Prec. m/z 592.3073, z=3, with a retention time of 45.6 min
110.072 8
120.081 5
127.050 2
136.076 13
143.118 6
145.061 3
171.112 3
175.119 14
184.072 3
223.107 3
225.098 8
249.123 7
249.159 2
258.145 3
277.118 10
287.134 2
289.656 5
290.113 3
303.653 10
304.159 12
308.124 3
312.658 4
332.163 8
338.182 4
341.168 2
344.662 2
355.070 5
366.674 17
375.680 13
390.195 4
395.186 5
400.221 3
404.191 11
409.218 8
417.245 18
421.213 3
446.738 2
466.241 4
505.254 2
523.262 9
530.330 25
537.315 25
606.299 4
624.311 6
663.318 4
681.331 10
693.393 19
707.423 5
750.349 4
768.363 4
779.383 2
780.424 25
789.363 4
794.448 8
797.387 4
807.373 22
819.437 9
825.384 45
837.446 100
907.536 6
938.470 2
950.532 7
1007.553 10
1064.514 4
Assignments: y7 (837.446), b10 (825.384), y6 (780.424), y4 (530.330), b10-H2O (807.373), y5 (693.393), y3 (417.245), y1 (175.119), b9-H2O^2 (375.680), imm(Y) (136.076), y2 (304.159), b10-H2O^2 (404.191), b7-H2O^2 (303.653), y9 (1007.553), b8 (681.331), b6 (523.262), b8-H2O^2 (332.163), imm(H) (110.072), b4 (409.218), b2 (225.098), y8 (950.532), GL-CO internal (143.118), b7 (624.311), b3 (338.182), b13-H2O (1064.514), b8-H2O (663.318), b9 (768.363), b7-H2O (606.299), b7^2 (312.658), a10 (797.387), b9-H2O (750.349), b5 (466.241), GSY-H2O internal (290.113), y3-NH3 (400.221), GL internal (171.112), GSY internal (308.124), GS internal (145.061), SGL internal (258.145), b8^2 (341.168), b11 (938.470), GS-H2O internal (127.050), b6-H2O (505.254), y2-NH3 (287.134)
Shortlist:
* HSIAGGTGSGLGSYLLER - high, 99%
Modified residues: none
Share of listed intensity explained: 78%

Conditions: The material is from Homo sapiens. Peptides were fragmented with HCD.